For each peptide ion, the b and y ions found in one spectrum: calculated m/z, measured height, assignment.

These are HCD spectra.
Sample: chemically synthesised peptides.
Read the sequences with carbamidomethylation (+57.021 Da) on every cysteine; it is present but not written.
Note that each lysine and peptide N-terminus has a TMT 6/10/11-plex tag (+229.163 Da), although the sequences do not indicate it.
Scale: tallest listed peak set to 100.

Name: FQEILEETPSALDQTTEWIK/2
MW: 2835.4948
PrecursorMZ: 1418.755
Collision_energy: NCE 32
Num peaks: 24
376.276 99 y(1)
377.239 24 b(1)
489.360 41 y(2)
505.297 32 b(2)
634.340 79 b(3)
675.439 66 y(3)
747.424 100 b(4)
804.482 20 y(4)
860.508 80 b(5)
905.529 23 y(5)
989.551 68 b(6)
1006.577 18 y(6)
1118.593 83 b(7)
1134.636 45 y(7)
1219.641 91 b(8)
1249.663 16 y(8)
1362.747 11 y(9)
1403.726 4 b(10)
1433.784 5 y(10)
1587.847 5 b(12)
1617.869 33 y(12)
1702.874 7 b(13)
1718.916 8 y(13)
1847.959 6 y(14)

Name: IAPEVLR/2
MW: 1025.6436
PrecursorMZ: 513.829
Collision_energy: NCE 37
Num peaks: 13
175.119 91 y(1)
288.203 5 y(2)
307.187 2 y(5)^2
343.254 40 b(1)
387.271 33 y(3)
414.291 55 b(2)
511.344 2 b(3)
516.314 2 y(4)
613.367 31 y(5)
640.387 100 b(4)
684.404 51 y(6)
739.455 67 b(5)
852.539 24 b(6)

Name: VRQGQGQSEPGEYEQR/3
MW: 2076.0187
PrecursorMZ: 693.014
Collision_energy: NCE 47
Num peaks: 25
175.119 100 y(1)
243.174 15 b(2)^2
303.178 67 y(2)
329.239 38 b(1)
335.714 6 b(4)^2
399.743 10 b(5)^2
428.254 15 b(6)^2
432.220 9 y(3)
485.340 28 b(2)
492.283 23 b(7)^2
535.799 13 b(8)^2
595.283 30 y(4)
600.320 17 b(9)^2
648.847 9 b(10)^2
670.420 22 b(4)
677.357 5 b(11)^2
704.310 4 y(12)^2
724.326 7 y(5)
781.348 26 y(6)
798.478 7 b(5)
855.500 16 b(6)
878.400 49 y(7)
983.558 5 b(7)
1094.475 5 y(9)
1199.633 8 b(9)

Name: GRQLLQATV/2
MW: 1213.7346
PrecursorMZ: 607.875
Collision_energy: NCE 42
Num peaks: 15
118.086 11 y(1)
219.134 34 y(2)
287.192 2 b(1)
290.171 1 y(3)
342.721 26 b(4)^2
399.263 31 b(5)^2
443.293 15 b(2)
463.293 100 b(6)^2
498.811 22 b(7)^2
549.335 8 b(8)^2
571.351 4 b(3)
684.435 8 b(4)
797.519 13 b(5)
925.578 10 b(6)
996.615 2 b(7)

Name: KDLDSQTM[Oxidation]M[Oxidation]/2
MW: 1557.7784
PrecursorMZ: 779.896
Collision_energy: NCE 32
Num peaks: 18
166.053 16 y(1)
313.089 25 y(2)
414.136 16 y(3)
465.787 100 b(4)^2
509.303 15 b(5)^2
573.332 53 b(6)^2
587.428 10 b(1)
623.856 87 b(7)^2
629.227 4 y(5)
697.374 51 b(8)^2
702.455 28 b(2)
815.539 7 b(3)
857.338 2 y(7)
930.566 47 b(4)
1017.598 13 b(5)
1145.657 39 b(6)
1246.704 16 b(7)
1393.740 2 b(8)

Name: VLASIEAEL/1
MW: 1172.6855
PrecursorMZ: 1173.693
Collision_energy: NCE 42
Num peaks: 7
329.239 100 b(1)
442.323 70 b(2)
513.360 55 b(3)
600.392 44 b(4)
713.476 5 b(5)
842.518 8 b(6)
913.556 1 b(7)

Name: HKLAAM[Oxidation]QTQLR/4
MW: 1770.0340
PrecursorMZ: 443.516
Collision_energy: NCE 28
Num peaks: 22
175.119 9 y(1)
242.167 2 b(2)^3
259.158 2 y(4)^2
279.862 7 b(3)^3
288.203 7 y(2)
303.541 22 b(4)^3
327.220 27 b(5)^3
362.747 13 b(2)^2
376.232 22 b(6)^3
396.705 3 y(6)^2
416.262 32 y(3)
418.918 6 b(7)^3
419.289 11 b(3)^2
432.224 2 y(7)^2
452.600 7 b(8)^3
454.808 46 b(4)^2
490.326 100 b(5)^2
517.309 30 y(4)
563.844 29 b(6)^2
627.873 9 b(7)^2
645.368 22 y(5)
792.403 1 y(6)

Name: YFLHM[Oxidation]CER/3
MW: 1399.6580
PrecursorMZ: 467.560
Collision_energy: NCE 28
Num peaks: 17
175.119 17 y(1)
304.162 4 y(2)
306.117 3 y(4)^2
374.647 36 y(5)^2
393.234 15 b(1)
395.726 69 b(4)^2
431.189 2 y(6)^2
464.192 42 y(3)
469.244 17 b(5)^2
504.723 2 y(7)^2
540.302 62 b(2)
549.259 5 b(6)^2
611.228 43 y(4)
613.780 6 b(7)^2
653.386 100 b(3)
748.286 9 y(5)
790.445 3 b(4)

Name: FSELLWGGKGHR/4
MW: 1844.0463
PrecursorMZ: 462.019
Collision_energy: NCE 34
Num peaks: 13
175.119 9 y(1)
342.865 2 y(7)^3
369.199 1 y(3)
377.239 3 b(1)
392.243 7 y(5)^2
420.754 69 y(6)^2
464.271 4 b(2)
513.793 100 y(7)^2
570.335 22 y(8)^2
593.313 44 b(3)
626.877 2 y(9)^2
706.397 39 b(4)
819.481 11 b(5)